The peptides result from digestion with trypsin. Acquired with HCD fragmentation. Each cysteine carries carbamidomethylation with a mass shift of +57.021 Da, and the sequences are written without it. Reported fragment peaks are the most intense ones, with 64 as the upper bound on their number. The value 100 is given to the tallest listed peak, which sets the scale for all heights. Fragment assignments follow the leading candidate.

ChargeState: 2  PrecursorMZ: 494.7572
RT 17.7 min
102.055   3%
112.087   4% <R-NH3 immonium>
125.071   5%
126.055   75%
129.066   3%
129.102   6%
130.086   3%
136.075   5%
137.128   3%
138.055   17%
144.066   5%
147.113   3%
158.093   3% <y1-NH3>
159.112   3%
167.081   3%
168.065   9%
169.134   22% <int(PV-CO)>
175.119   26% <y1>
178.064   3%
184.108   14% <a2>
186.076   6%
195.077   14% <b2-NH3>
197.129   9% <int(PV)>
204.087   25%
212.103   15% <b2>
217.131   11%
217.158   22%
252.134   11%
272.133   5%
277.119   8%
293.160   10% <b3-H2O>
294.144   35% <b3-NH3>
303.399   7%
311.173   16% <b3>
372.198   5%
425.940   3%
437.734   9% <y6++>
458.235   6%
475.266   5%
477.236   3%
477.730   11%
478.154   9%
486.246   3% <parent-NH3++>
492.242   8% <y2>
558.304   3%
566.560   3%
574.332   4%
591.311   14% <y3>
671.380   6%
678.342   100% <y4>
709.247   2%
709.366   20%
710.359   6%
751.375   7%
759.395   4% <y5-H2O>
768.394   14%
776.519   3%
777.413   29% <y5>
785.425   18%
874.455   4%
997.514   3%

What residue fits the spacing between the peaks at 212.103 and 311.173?
The spacing comes out at 99.070. That corresponds to valine (V), residue mass 99.068.

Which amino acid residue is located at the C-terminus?
R, arginine.

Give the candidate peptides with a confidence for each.
1. NPVSVN[HexNAc]R (0.90)

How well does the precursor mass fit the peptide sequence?
+1.3 ppm, based on a calculated m/z of 494.7565.

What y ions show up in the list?
y1, y2, y3, y4, y5 and y6.